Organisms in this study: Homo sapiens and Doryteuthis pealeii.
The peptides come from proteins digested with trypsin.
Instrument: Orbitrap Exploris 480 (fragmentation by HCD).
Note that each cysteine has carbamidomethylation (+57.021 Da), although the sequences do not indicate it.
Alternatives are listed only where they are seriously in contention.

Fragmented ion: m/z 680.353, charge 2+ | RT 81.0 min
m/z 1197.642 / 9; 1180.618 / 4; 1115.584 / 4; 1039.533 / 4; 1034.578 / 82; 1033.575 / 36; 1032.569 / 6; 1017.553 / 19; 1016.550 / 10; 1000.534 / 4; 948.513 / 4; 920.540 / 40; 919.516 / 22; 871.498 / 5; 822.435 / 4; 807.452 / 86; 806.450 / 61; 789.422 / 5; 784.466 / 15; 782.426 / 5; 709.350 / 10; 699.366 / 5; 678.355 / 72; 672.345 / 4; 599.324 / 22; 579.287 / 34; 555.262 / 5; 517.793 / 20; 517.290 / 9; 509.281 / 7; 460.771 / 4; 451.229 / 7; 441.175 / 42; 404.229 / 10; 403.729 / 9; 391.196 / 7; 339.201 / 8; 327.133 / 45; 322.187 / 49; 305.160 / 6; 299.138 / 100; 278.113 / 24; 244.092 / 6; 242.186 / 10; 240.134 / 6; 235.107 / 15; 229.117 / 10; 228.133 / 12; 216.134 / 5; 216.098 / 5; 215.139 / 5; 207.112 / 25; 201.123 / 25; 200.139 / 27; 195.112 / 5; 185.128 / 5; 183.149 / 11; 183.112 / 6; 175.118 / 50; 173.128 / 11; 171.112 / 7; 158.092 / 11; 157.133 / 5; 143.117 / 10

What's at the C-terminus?
Residue: arginine (R).

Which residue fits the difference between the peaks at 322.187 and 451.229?
The gap is 129.042, which matches glutamate (E), residue mass 129.043.

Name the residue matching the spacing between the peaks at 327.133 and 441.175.
Difference 114.042, in line with asparagine (N) (residue mass 114.043).

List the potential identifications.
* YYNLKVQEFR (99%)

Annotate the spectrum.
158.092 (y1-NH3); 175.118 (y1); 200.139 (int. NL-CO); 228.133 (int. NL); 242.186 (int. LK); 278.113 (int. YN); 299.138 (a2); 305.160 (y2-NH3); 322.187 (y2); 327.133 (b2); 391.196 (int. YNL); 403.729 (y6^2+); 441.175 (b3); 451.229 (y3); 517.290 (y8^2+); 579.287 (y4); 678.355 (y5); 789.422 (y6-NH3); 806.450 (y6); 1016.550 (y8-NH3); 1033.575 (y8)

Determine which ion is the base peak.
The annotation at m/z 299.138 is a2, which stands for the first 2 residues (YY), charge 1+, minus CO.

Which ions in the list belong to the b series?
b2 and b3.

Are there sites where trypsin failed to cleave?
The number of missed sites is 1: after K5.

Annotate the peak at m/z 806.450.
That's y6 at m/z 806.450, in other words the last 6 residues (KVQEFR), charge 1+.